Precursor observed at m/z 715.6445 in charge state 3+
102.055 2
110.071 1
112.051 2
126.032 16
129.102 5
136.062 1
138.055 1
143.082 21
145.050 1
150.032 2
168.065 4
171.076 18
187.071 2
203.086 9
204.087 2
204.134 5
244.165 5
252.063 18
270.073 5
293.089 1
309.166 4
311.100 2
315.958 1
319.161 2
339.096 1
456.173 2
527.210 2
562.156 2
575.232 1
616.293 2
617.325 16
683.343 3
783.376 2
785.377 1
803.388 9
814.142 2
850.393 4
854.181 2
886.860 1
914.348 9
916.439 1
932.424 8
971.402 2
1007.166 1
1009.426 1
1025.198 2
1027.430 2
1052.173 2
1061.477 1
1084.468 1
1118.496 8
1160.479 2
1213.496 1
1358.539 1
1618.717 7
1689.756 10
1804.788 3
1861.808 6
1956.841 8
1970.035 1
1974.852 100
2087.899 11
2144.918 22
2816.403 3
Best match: GP(ox)P(ox)GDAGSAGDLGEEGEP(ox)GKDGK, probability 0.75
Precursor neutral mass: 2143.912 Da
Peak labels: 1974.852 = y(21) | 2144.918 = precursor | 143.082 = a(2) | 171.076 = b(2) | 617.325 = y(6) | 2087.899 = y(22) | 1689.756 = y(18) | 803.388 = y(8) | 914.348 = b(11) | 1118.496 = y(11) | 1956.841 = y(21)-H2O | 932.424 = y(9) | 1618.717 = y(17) | 1861.808 = y(20) | 204.134 = y(2) | 129.102 = y(1)-H2O | 309.166 = y(6)++ | 1804.788 = y(19) | 319.161 = y(3) | 187.071 = int. DA | 971.402 = b(21)++ | 102.055 = Imm-E | 1027.430 = b(12) | 456.173 = b(5) | 616.293 = y(12)++ | 527.210 = b(6) | 1213.496 = b(14) | 785.377 = y(8)-H2O | 1061.477 = y(10) | 1009.426 = b(12)-H2O

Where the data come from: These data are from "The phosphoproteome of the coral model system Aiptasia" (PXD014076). The sample analysed here came from Exaiptasia diaphana. Phosphoproteomics of the sea anemone Aiptasia comparing aposymbiotic (symbiont-free) and symbiotic anemones. Experimental condition: material: whole anemones; extract: TiO2 phosphopeptide enrichment after high pH fractionation. Peptides were generated by digestion with trypsin. Note that fragments of known charge are reported as if singly charged.